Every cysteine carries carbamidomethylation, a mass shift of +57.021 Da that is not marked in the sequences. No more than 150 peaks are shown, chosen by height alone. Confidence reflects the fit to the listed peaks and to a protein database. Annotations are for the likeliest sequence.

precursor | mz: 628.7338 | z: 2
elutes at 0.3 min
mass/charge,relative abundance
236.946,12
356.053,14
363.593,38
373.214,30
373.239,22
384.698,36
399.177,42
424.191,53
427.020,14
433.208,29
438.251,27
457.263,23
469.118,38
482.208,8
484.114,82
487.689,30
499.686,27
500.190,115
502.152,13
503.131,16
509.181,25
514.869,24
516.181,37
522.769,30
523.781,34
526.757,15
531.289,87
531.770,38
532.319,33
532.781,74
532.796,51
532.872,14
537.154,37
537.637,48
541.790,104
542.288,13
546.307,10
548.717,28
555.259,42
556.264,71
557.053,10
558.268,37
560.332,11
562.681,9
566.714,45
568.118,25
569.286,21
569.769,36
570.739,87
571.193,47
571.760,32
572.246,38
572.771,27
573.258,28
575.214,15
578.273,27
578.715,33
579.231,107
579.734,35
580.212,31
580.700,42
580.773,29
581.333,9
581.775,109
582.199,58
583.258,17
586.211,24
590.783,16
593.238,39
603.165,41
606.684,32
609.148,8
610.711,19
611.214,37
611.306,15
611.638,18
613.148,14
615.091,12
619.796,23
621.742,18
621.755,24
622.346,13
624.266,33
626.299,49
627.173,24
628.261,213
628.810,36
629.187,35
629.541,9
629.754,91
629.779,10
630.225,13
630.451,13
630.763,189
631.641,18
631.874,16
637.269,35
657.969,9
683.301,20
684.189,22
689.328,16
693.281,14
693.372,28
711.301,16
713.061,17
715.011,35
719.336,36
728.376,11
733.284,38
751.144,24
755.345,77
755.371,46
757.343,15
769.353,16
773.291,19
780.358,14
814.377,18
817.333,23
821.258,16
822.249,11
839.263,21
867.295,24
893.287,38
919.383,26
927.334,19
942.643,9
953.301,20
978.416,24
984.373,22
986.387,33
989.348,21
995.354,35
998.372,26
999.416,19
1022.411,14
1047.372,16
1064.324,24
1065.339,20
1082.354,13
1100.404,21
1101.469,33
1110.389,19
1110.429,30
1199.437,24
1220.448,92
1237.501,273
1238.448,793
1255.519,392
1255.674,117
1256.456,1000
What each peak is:
  555.259 y4
  626.299 y5
  755.345 y6
  998.372 y7
  499.686 y7++
  839.263 b6
  1082.354 b8
  1110.389 y8-NH3
  484.114 b3-H2O
  613.148 b4-H2O
  684.189 b5-H2O
  821.258 b6-H2O
  1064.324 b8-H2O
  1256.456 p
Candidates, best first:
1. EEY[Phospho]EAHQDR | high
Elemental formula: C48H70N15O23P; Calculated monoisotopic mass: 1255.4507 Da; Error: +1.9 ppm; Intensity explained: 19%; Protein: E3 ubiquitin-protein ligase RING1 (RING1, Q06587); Position in protein: 115-123; Observed mass: 1255.453 Da; Order not fixed by the main ion series: Q7-D8

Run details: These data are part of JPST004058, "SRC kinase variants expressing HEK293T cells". The sample was prepared from Homo sapiens. The sample: strain: HEK293T; material: cell lysate; extract: TiO2 phosphopeptide enrichment. enzyme=trypsin.